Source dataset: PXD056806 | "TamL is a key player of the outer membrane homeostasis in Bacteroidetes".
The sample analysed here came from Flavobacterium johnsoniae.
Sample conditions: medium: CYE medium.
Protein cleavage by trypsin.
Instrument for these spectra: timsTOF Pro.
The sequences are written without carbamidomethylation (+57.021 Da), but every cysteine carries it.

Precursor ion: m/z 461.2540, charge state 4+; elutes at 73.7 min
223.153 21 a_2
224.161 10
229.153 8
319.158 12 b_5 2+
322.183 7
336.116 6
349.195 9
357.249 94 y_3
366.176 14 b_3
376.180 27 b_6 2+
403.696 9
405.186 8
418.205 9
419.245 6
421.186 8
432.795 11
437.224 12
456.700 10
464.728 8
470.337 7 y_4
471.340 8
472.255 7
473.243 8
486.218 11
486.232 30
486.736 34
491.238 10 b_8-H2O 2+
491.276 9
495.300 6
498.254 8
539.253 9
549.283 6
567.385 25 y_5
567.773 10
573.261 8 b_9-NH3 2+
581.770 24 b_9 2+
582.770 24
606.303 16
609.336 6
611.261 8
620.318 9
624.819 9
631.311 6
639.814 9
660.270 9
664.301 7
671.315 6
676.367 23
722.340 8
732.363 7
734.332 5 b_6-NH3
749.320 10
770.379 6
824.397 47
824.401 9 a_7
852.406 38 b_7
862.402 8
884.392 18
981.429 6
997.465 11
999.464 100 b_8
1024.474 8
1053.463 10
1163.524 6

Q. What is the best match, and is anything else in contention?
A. HLDDRNTFYLPIPLK
Confidence: 99%
Runners-up: none in contention

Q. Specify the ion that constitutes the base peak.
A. Peak at m/z 999.464, assigned b_8: the first 8 residues (HLDDRNTF), charge 1+.

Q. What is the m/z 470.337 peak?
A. The m/z 470.337 peak is y_4, meaning the last 4 residues (IPLK), charge 1+.

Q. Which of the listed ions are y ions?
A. y3, y4 and y5.